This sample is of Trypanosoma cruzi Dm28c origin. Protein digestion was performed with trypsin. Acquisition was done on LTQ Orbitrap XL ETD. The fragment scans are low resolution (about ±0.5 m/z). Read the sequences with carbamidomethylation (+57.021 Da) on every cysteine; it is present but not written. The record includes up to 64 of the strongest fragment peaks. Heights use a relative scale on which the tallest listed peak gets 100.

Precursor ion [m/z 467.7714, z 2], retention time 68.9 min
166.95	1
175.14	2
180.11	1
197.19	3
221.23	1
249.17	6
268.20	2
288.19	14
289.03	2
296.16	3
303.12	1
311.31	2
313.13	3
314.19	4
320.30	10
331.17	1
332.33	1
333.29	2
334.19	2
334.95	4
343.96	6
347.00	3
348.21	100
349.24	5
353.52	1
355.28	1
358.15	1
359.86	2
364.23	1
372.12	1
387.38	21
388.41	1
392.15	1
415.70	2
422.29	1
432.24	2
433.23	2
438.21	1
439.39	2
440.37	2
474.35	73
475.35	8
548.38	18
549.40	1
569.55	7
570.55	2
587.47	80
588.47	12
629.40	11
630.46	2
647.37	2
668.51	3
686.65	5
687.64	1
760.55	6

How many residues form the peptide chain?
The peptide is 8 residues long.

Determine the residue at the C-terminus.
It is arginine (R).

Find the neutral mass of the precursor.
Multiplying (m/z − 1.00728) by 2 gives a neutral mass of 933.528 Da.

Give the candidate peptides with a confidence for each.
FAELSVLR
Conf.: confident, 99%

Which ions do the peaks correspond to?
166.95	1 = ?
175.14	2 = y1
180.11	1 = ?
197.19	3 = ?
221.23	1 = ?
249.17	6 = ?
268.20	2 = ?
288.19	14 = y2
289.03	2 = ?
296.16	3 = ?
303.12	1 = ?
311.31	2 = ?
313.13	3 = ?
314.19	4 = ?
320.30	10 = a3
331.17	1 = ?
332.33	1 = ?
333.29	2 = ?
334.19	2 = ?
334.95	4 = ?
343.96	6 = ?
347.00	3 = ?
348.21	100 = b3
349.24	5 = ?
353.52	1 = ?
355.28	1 = ?
358.15	1 = ?
359.86	2 = ?
364.23	1 = ?
372.12	1 = ?
387.38	21 = y3
388.41	1 = y3 isotope
392.15	1 = ?
415.70	2 = ?
422.29	1 = ?
432.24	2 = ?
433.23	2 = ?
438.21	1 = ?
439.39	2 = ?
440.37	2 = ?
474.35	73 = y4
475.35	8 = y4 isotope
548.38	18 = b5
549.40	1 = b5 isotope
569.55	7 = y5-H2O
570.55	2 = y5-H2O isotope
587.47	80 = y5
588.47	12 = y5 isotope
629.40	11 = b6-H2O
630.46	2 = b6-H2O isotope
647.37	2 = ?
668.51	3 = ?
686.65	5 = ?
687.64	1 = ?
760.55	6 = b7

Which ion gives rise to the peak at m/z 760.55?
Assignment for m/z 760.55: b7, i.e. the first 7 residues (FAELSVL), charge 1+.

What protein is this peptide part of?
Aldehyde dehydrogenase (TCDM_01424, V5DQM2), residues 70 to 77.

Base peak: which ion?
The ion observed at m/z 348.21 is b3. It represents the first 3 residues (FAE), charge 1+.